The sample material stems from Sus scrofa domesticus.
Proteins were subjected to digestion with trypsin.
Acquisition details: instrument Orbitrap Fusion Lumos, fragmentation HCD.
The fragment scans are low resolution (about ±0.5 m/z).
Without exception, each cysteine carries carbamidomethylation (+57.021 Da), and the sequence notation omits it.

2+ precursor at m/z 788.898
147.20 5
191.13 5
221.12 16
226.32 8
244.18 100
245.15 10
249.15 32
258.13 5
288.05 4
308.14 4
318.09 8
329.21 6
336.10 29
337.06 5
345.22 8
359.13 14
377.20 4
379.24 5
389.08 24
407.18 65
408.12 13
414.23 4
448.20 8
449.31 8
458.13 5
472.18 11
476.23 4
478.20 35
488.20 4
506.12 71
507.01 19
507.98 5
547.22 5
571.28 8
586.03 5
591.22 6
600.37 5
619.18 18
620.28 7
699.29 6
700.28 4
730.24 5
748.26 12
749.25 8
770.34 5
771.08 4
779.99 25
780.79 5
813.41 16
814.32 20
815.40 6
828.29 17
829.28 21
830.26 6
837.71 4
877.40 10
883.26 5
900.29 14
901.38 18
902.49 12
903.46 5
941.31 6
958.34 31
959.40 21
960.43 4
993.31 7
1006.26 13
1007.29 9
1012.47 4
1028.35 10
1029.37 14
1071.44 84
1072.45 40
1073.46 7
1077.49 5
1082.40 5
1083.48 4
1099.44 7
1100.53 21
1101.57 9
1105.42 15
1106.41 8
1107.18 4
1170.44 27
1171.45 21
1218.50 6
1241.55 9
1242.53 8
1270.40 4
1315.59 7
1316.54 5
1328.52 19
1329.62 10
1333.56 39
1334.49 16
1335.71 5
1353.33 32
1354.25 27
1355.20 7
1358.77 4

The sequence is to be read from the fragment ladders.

The uncharged mass of the precursor at m/z 788.898 (2+) is 1575.781 Da.

In the y series, reading runs from the C-terminus and begins at water plus a proton (19.018):
y1 147.20: +128.18 = K/Q
y2 244.18: +96.98 = P
y3 359.13: +114.95 = D
y4 472.18: +113.05 = L/I
y5 571.28: +99.10 = V
y7 829.28: +258.00 = tentatively E + E
y8 958.34: +129.06 = E
y9 1071.44: +113.10 = L/I
y10 1170.44: +99.00 = V
y11 1241.55: +71.11 = A
y12 1328.52: +86.97 = S
MH+ minus the last y ion: 248.27 = a gap that could be F + T, or M(+15.99) + T

The b ions, taken from the N-terminus, build up from a proton (1.007):
b2 249.15: +248.14 = a gap that could be F + T, or M(+15.99) + T
b3 336.10: +86.95 = S
b4 407.18: +71.08 = A
b5 506.12: +98.94 = V
b6 619.18: +113.06 = L/I
b7 748.26: +129.08 = E
b8 877.40: +129.14 = E
b9 1006.26: +128.86 = E
b10 1105.42: +99.16 = V
b11 1218.50: +113.08 = L/I
b12 1333.56: +115.06 = D
Gap between the last b ion and the whole peptide (MH+, less water): 225.22 = a gap that could be K/Q + P

What the steps support is [248.14 Da]SAVLEEEVLDP(K/Q); they leave the rest open. L is written for L/I.

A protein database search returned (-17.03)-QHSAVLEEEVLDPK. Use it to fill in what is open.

The gap of 248.14 is (-17.03)-QH, calculated 248.091.
The whole peptide comes to 1575.778 Da, against 1575.781 measured.

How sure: confident
Peak identities: y1 at 147.20, a2 at 221.12, y2 at 244.18, b2 at 249.15, a3 at 308.14, b3-H2O at 318.09, b3 at 336.10, y3 at 359.13, b4-H2O at 389.08, b4 at 407.18, b4 iso1 at 408.12, y4 at 472.18, a5 at 478.20, b5-H2O at 488.20, b5 at 506.12, b5 iso1 at 507.01, y5 at 571.28, a6 at 591.22, b6 at 619.18, b6 iso1 at 620.28, b7-H2O at 730.24, b7 at 748.26, precursor-H2O++ at 779.99, y7 at 829.28, y7 iso1 at 830.26, b8 at 877.40, y8-NH3 at 941.31, y8 at 958.34, y8 iso1 at 959.40, b9 at 1006.26, b9 iso1 at 1007.29, y9 at 1071.44, y9 iso1 at 1072.45, a10 at 1077.49, b10 at 1105.42, b10 iso1 at 1106.41, y10 at 1170.44, y10 iso1 at 1171.45, b11 at 1218.50, y11 at 1241.55, y11 iso1 at 1242.53, b12-H2O at 1315.59, y12 at 1328.52, y12 iso1 at 1329.62, b12 at 1333.56, b12 iso1 at 1334.49